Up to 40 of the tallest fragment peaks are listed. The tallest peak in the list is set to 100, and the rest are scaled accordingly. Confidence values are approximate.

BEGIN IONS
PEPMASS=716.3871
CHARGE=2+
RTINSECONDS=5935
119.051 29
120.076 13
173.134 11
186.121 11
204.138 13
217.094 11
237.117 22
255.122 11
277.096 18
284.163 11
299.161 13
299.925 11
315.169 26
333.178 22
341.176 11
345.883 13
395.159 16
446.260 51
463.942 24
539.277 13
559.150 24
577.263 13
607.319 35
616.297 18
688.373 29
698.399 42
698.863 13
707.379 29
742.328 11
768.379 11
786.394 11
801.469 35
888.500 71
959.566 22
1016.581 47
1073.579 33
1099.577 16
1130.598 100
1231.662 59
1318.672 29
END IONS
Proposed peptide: ISTGGGASLELLEGK - 0.99
Formula: C61H106N16O23
Monoisotopic mass: 1430.7617 Da
Intensity explained: 57%
Bond coverage: 10 of 14
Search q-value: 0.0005
Neutral mass: 1430.760 Da
Peaks accounted for: 1130.598 (y12) | 888.500 (y8) | 1231.662 (y13) | 446.260 (y4) | 1016.581 (y10) | 607.319 (y13-H2O^2) | 801.469 (y7) | 1073.579 (y11) | 707.379 (parent-H2O^2) | 1318.672 (y14) | 315.169 (y3-H2O) | 333.178 (y3) | 204.138 (y2) | 284.163 (b3-H2O) | 341.176 (b4-H2O)

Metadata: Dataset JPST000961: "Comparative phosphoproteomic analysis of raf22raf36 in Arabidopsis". The sample was prepared from Arabidopsis thaliana. The digestion used trypsin. Instrument | TripleTOF 5600.